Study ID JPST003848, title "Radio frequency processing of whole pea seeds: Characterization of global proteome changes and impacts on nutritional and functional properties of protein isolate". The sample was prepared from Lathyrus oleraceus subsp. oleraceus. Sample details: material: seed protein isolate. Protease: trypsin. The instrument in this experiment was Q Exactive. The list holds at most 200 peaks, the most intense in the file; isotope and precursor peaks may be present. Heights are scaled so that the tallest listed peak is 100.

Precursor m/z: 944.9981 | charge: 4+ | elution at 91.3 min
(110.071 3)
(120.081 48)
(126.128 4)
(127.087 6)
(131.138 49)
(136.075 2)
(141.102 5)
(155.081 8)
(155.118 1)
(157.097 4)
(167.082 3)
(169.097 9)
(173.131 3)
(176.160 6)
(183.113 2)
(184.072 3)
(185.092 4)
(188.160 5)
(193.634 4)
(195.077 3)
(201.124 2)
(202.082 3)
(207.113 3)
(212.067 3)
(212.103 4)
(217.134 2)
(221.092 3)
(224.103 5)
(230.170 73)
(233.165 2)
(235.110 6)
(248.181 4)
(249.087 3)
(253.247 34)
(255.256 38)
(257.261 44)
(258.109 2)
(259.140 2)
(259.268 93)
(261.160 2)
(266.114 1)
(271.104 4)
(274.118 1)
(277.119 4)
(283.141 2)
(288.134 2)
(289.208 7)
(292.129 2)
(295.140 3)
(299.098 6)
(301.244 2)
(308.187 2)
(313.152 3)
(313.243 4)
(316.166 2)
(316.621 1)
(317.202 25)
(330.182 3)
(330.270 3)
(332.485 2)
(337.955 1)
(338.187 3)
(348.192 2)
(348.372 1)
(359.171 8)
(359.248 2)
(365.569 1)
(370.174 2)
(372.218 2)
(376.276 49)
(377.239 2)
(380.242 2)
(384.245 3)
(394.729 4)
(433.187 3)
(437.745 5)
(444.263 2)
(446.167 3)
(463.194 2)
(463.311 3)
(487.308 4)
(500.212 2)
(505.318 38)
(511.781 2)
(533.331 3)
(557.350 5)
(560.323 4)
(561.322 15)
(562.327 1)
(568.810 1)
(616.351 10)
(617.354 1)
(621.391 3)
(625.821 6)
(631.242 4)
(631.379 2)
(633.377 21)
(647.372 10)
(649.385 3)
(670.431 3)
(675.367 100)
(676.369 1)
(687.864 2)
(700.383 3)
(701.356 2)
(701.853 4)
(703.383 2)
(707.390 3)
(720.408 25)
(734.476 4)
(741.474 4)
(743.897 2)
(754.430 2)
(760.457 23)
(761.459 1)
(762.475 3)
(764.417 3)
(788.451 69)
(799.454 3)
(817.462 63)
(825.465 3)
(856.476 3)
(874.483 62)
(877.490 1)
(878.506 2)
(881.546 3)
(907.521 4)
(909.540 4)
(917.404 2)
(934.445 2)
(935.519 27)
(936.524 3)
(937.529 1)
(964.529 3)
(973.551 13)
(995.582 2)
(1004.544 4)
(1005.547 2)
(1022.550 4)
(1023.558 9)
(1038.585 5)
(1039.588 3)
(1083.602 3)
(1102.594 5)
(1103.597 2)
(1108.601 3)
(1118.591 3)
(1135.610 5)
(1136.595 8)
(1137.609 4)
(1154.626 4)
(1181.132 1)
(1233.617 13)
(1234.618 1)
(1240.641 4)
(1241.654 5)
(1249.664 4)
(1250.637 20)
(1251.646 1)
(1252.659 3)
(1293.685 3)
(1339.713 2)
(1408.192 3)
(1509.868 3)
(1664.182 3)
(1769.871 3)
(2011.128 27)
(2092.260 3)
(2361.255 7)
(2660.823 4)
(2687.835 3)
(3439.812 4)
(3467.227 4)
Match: (+229.16)-SPFNIFSNNPAFSNK(+229.16)FGSLFEVGPSQEK(+229.16), probability 90%
Modified residues: a TMT 6/10/11-plex tag on the N-terminus, a TMT 6/10/11-plex tag on K15 and a TMT 6/10/11-plex tag on K28 | Elemental formula: C166[13C]12H265N38[15N]3O49 | Calculated monoisotopic mass: 3775.9818 Da | Precursor error: -4.9 ppm | Matched intensity: 67% | Cleavages seen: 18 of 27 | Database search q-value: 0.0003 | Protein's organism: Pisum sativum | Observed mass: 3775.963 Da | Residues the ladder does not order: P2-F3, P10-N14, K15-L19
Assignments: imm(F) = 120.081, reporter = 126.128, int(GP-CO) = 127.087, reporter = 131.138, int(PA-CO) = 141.102, int(GP) = 155.081, int(VG) = 157.097, int(PS-H2O) = 167.082, int(PA) = 169.097, int(SL-H2O) = 183.113, int(SN-H2O) = 184.072, int(PS) = 185.092, int(SL) = 201.124, int(SN) = 202.082, int(FS-CO) = 207.113, int(NP) = 212.103, whole tag = 230.170, int(IF-CO) = 233.165, int(FS) = 235.110, int(QE) = 258.109, int(IF) = 261.160, int(FGS-H2O) = 274.118, int(FE) = 277.119, int(NPA) = 283.141, a1 = 289.208, int(FGS) = 292.129, int(PSQ-H2O) = 295.140, y3-H2O(2+) = 308.187, int(PSQ) = 313.152, int(PAF) = 316.166, b1 = 317.202, int(IFS-H2O) = 330.182, int(IFS) = 348.192, int(PFN) = 359.171, y1-NH3 = 359.248, int(GPSQ) = 370.174, y1 = 376.276, y6(2+) = 437.745, int(FSNN) = 463.194, y2-H2O = 487.308, y2 = 505.318, a3 = 533.331, b3 = 561.322, b3+i = 562.327, y3-NH3 = 616.351, y3-NH3+i = 617.354, y3 = 633.377, a4 = 647.372, int(K(+229.16)FGS) = 649.385, b4 = 675.367, b4+i = 676.369, y4-NH3 = 703.383, y4 = 720.408, a5 = 760.457, a5+i = 761.459, b5 = 788.451, y5-H2O = 799.454, y5 = 817.462, y6-H2O = 856.476, y6 = 874.483, a6 = 907.521, b6 = 935.519, b6+i = 936.524, b6+2i = 937.529, y7 = 973.551, b7-H2O = 1004.544, b7-H2O+i = 1005.547, b7 = 1022.550, y8 = 1102.594, y8+i = 1103.597, a8 = 1108.601, b8-H2O = 1118.591, b8 = 1136.595, b9-NH3 = 1233.617, b9-NH3+i = 1234.618, y9 = 1249.664, b9 = 1250.637, b9+i = 1251.646, y14 = 2011.128